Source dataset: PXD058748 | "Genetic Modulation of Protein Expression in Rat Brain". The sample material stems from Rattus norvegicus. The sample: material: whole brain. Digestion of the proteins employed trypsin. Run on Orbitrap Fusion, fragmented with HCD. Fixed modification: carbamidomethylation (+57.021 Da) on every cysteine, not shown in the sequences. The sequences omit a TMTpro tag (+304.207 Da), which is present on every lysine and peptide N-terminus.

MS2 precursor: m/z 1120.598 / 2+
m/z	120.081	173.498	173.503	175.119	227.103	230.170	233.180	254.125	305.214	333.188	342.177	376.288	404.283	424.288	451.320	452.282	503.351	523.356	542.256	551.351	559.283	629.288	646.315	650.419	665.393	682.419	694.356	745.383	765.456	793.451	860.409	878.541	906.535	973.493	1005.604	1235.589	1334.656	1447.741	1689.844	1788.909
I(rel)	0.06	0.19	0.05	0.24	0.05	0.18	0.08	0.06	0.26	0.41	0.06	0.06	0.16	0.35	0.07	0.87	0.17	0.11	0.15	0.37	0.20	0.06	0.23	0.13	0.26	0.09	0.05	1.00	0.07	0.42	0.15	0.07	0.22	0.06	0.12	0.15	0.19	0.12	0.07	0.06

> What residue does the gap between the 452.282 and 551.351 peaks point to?
Gap of 99.069 observed, consistent with residue mass 99.068 for valine (V).

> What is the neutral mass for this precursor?
Result 2239.181 Da; calc: (m/z − 1.00728) × 2.

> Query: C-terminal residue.
Residue: arginine (R).

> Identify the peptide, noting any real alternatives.
1) FVNQIVDFLDVSPEGTR, near certain, 99%

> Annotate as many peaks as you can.
120.081	Imm-F
175.119	y1
227.103	int. PE
305.214	tag ion
333.188	y3
342.177	int. VNQ
424.288	a1
452.282	b1
523.356	a2
542.256	y5-NH3
551.351	b2
559.283	y5
629.288	y6-NH3
646.315	y6
665.393	b3
745.383	y7
765.456	a4
793.451	b4
860.409	y8
878.541	a5
906.535	b5
973.493	y9
1005.604	b6
1235.589	y11
1334.656	y12
1447.741	y13
1689.844	y15
1788.909	y16

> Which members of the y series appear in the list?
y1, y3, y5, y6, y7, y8, y9, y11, y12, y13, y15 and y16.

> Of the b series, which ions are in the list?
b1, b2, b3, b4, b5 and b6.